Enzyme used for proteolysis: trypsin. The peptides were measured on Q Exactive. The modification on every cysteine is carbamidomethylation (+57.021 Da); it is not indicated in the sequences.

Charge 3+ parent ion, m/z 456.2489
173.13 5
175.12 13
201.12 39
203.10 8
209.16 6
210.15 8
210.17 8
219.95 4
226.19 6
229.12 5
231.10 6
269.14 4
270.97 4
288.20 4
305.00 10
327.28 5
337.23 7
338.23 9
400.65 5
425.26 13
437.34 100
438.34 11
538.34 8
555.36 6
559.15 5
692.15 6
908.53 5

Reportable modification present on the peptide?
No, nothing to report.

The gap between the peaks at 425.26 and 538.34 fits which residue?
The separation is 113.08, consistent with leucine or isoleucine (L/I) at residue mass 113.08.

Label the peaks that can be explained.
175.12 = y1 +R, 288.20 = y2 +L, 425.26 = y3 +H, 538.34 = y4 +I, 908.53 = y7 +EQL, 229.12 = b2 +DL, 201.12 = a2

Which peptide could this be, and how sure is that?
DLTEEQLIHLR, probability 99%

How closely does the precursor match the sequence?
Against the calculated m/z of 456.2490, the error is -0.3 ppm.

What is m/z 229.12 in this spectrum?
mz=229.12; ion=b2; description=the first 2 residues (DL), charge 1+

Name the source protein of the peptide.
Small ribosomal subunit protein uS13 (rpsM, P9WH61), residues 47 to 57.

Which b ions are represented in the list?
b2.